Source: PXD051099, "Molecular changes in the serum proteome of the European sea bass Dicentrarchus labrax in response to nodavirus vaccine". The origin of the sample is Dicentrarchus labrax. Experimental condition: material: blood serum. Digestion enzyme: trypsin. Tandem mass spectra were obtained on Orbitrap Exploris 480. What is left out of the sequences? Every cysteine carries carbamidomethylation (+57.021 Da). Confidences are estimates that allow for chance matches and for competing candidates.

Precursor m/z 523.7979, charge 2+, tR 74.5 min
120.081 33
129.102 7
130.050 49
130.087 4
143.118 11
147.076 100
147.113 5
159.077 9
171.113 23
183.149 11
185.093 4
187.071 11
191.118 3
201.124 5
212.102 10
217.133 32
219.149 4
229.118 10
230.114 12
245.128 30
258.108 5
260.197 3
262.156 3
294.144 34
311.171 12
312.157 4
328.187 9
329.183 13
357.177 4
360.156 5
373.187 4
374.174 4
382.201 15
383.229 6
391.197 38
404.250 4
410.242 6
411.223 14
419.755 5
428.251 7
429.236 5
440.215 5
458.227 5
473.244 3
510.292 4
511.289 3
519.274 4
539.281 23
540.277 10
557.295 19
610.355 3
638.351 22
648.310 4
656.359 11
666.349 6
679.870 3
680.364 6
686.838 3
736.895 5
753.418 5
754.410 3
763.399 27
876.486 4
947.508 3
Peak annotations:
120.081 Imm-F
129.102 y1-H2O
130.087 y1-NH3
143.118 a2
147.113 y1
171.113 b2
382.201 y7²⁺
404.250 y4
519.274 y5
666.349 y6
763.399 y7
876.486 y8
947.508 y9
Likeliest peptide: VALPFDLSGK (99%)
PTMs: none
Formula: C49H79N11O14
Intensity explained: 19%
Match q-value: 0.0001
Neutral mass: 1045.581 Da